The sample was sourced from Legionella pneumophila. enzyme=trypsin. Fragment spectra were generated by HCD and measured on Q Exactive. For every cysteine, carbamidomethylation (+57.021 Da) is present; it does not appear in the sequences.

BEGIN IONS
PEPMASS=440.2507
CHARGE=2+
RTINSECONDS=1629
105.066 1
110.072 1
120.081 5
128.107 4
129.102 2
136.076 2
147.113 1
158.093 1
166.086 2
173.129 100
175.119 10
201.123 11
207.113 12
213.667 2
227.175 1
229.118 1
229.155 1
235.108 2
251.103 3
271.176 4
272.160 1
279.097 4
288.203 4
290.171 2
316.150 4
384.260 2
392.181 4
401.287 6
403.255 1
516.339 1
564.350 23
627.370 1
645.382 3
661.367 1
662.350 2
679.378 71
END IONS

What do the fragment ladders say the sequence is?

The precursor, m/z 440.2507 with charge state 2+, has neutral mass 878.487 Da.

y ladder (C-terminus first), start = water + proton (19.018):
y1 175.119: +156.101 = R
y2 288.203: +113.084 = L/I
y3 401.287: +113.084 = L/I
y4 564.350: +163.063 = Y
y5 679.378: +115.028 = D
Delta mass, final y ion to intact peptide (MH+): 200.12 = a gap (could be L/I + S, or T + V, in either order)

b ions read from the N-terminal end; the starting point is a proton (1.007):
b2 201.123: +200.116 = a gap (could be L/I + S, or T + V, in either order)
b3 316.150: +115.027 = D

Together the steps give [200.116 Da]DYLLR, with each open stretch written as its mass. Each L may be isoleucine.

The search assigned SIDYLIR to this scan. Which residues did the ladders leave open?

SI accounts for the 200.116 gap (calc. 200.116).
The whole peptide comes to 878.486 Da, against 878.487 measured.

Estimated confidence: 99%
Fragment annotation: 173.129 = a2, 679.378 = y5, 564.350 = y4, 201.123 = b2, 175.119 = y1, 401.287 = y3, 279.097 = internal-DY, 288.203 = y2, 316.150 = b3, 392.181 = internal-IDY, 271.176 = y2-NH3, 251.103 = internal-DY-CO, 136.076 = imm. Y, 662.350 = y5-NH3, 384.260 = y3-NH3, 227.175 = internal-LI, 661.367 = y5-H2O, 229.118 = internal-ID, 158.093 = y1-NH3